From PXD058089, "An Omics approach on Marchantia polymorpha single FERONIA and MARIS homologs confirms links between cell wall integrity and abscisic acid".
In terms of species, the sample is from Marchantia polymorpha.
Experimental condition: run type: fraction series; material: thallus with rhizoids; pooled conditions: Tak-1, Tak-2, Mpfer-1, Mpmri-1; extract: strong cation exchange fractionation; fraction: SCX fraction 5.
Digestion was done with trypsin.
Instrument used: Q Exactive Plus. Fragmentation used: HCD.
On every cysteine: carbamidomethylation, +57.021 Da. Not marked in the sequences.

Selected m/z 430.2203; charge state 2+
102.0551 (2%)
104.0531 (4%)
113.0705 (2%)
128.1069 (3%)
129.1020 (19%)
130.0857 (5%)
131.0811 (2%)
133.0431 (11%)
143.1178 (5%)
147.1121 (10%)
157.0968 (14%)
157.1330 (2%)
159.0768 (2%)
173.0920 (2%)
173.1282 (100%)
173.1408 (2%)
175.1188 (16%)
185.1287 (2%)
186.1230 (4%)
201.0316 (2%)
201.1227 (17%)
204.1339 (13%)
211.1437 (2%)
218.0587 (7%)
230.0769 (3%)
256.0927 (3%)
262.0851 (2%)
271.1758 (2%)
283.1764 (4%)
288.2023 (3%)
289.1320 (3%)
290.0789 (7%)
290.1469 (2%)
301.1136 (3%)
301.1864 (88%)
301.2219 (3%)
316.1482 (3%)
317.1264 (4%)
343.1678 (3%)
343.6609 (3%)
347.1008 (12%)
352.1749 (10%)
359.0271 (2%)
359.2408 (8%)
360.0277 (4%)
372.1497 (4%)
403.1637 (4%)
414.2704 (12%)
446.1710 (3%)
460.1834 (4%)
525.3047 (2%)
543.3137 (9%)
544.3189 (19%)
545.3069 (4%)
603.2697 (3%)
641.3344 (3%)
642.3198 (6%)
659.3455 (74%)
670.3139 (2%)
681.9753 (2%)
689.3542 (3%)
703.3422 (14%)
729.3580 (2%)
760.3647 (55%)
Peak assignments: y1 = 147.11 | y2 = 204.13 | y3 = 301.19 | y4 = 414.27 | y5 = 543.31 | y6 = 703.34 | y6++ = 352.17 | y7 = 760.36 | b2 = 157.10 | b3 = 317.13 | b4 = 446.17 | y1-NH3 = 130.09 | y2-H2O = 186.12 | y3-H2O = 283.18 | y5-H2O = 525.30 | y6-H2O++ = 343.17 | y6-NH3++ = 343.66 | a2 = 129.10 | a3 = 289.13 | int LP = 211.14 | int GC = 218.06 | int CE-CO = 262.09 | int CE = 290.08 | int GCE = 347.10 | int CEL = 403.16 | int GCEL = 460.18 | E immonium = 102.06 | C(cam) immonium = 133.04
Candidate peptides: {"VGCELPGK": "99%"}
Modified residues: only the fixed ones
Molecular formula: C36H62N10O12S
Theoretical neutral mass: 858.4269 Da
Mass error: -1.0 ppm
Matched intensity: 50%
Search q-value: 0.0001
Residues whose order the peaks leave open: none